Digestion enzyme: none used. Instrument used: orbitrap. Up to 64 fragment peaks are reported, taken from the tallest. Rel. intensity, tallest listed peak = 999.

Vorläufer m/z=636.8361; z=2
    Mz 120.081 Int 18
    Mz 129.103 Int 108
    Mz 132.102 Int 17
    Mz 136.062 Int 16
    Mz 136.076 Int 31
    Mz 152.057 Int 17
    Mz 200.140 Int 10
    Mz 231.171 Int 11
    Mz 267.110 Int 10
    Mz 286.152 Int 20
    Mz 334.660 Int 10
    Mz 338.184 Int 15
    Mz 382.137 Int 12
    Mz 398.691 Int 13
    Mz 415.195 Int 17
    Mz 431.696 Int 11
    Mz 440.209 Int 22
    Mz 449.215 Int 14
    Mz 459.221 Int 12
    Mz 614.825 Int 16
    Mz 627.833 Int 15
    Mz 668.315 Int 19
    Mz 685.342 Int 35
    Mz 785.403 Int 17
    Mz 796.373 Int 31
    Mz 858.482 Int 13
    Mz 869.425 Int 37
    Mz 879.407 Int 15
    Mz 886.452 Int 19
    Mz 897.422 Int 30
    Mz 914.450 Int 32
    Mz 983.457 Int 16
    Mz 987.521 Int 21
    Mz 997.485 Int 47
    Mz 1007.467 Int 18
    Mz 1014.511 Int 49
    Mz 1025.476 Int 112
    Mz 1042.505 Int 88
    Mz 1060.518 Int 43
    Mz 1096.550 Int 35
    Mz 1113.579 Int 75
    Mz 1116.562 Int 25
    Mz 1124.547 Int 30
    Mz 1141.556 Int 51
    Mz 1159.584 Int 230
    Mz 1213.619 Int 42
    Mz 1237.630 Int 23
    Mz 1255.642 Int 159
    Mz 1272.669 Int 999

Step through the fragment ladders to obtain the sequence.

The 2+ precursor ion, m/z 636.8361, has neutral mass 1271.658 Da.

The y ladder begins at 19.018 (water plus a proton) and is read from the C-terminus:
y1 132.102: +113.084 = L/I
y2 231.171: +99.069 = V
y? 858.482: +627.311 = residues left unassigned
y? 987.521: +129.039 = E
y? 1116.562: +129.041 = E
Interval from the last y ion to the full peptide (MH+): 156.10 = R

Reading the b ions from the N-terminus, with a proton (1.007) as the start:
b2 286.152: +285.145 = tentatively E + R, or V + W, order unknown
b3 415.195: +129.043 = E
b5 685.342: +270.147 = tentatively N + R, order unknown
b7 914.450: +229.108 = tentatively Q + T, order unknown
b8 1042.505: +128.055 = Q
From the last b ion to the whole peptide (MH+ - H2O): 212.15 = tentatively L/I + V, order unknown

Sequence with mass gaps: REE{270.147}{229.108}QVL. Any L could be I.

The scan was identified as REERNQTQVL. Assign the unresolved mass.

The gap of 270.147 is RN, calculated 270.144.
The gap of 229.108 is QT, calculated 229.106.
Calculated mass 1271.658 Da; observed 1271.658 Da.

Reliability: 0.99
Peak assignments: 132.10 (y_1 +L); 231.17 (y_2 +V); 858.48 (y_7); 987.52 (y_8 +E); 1116.56 (y_9 +E); 286.15 (b_2 +RE); 415.20 (b_3 +E); 685.34 (b_5 +RN); 914.45 (b_7 +QT); 1042.51 (b_8 +Q); 668.32 (b_5-NH3); 334.66 (b_5-NH3++); 796.37 (b_6-NH3); 398.69 (b_6-NH3++); 897.42 (b_7-NH3); 449.22 (b_7-NH3++); 1025.48 (b_8-NH3); 1124.55 (b_9-NH3); 886.45 (a_7); 1014.51 (a_8); 627.83 (parent-H2O++); 1272.67 (parent)